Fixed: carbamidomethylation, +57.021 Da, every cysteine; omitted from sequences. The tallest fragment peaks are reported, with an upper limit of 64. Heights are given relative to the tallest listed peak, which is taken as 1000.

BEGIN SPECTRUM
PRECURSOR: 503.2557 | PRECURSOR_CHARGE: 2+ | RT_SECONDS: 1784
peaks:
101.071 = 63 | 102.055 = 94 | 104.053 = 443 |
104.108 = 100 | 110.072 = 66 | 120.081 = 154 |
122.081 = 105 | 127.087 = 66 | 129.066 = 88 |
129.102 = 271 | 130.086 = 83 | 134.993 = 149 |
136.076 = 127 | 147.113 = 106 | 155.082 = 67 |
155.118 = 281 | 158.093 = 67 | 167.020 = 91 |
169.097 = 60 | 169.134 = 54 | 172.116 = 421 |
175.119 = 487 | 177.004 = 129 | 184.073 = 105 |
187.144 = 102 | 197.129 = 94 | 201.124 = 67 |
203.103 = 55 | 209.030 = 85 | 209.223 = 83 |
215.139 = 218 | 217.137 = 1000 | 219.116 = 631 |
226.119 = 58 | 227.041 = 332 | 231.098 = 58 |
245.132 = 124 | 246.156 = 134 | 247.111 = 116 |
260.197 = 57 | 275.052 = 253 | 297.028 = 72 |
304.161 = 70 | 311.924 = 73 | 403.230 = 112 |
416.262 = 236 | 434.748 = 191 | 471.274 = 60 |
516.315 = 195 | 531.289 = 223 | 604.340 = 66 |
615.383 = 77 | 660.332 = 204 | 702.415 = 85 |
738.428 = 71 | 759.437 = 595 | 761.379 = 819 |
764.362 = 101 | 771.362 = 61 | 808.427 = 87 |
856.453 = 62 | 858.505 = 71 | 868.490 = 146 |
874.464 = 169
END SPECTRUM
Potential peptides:
  MLTEDQLR, 0.99
Modified residues: none; Elemental formula: C41H72N12O15S; Calculated monoisotopic mass: 1004.4961 Da; Mass error: +0.8 ppm; Share of listed intensity explained: 36%; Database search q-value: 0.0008; Residues the ladder does not order: Q6-L7
Explained peaks:
imm. Q: 101.071
imm. E: 102.055
imm. M: 104.053
y_1-NH3: 158.093
y_1: 175.119
a_2: 217.137
b_2: 245.132
y_3: 416.262
y_4: 531.289
y_5: 660.332
y_6: 761.379
y_7-H2O: 856.453
y_7: 874.464

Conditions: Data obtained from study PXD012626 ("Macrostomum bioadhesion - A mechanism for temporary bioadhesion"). Organism(s): Macrostomum lignano. Recorded for this sample: strain: DV1. Proteins were subjected to digestion with trypsin. The spectra come from Q Exactive, and fragmentation was by HCD.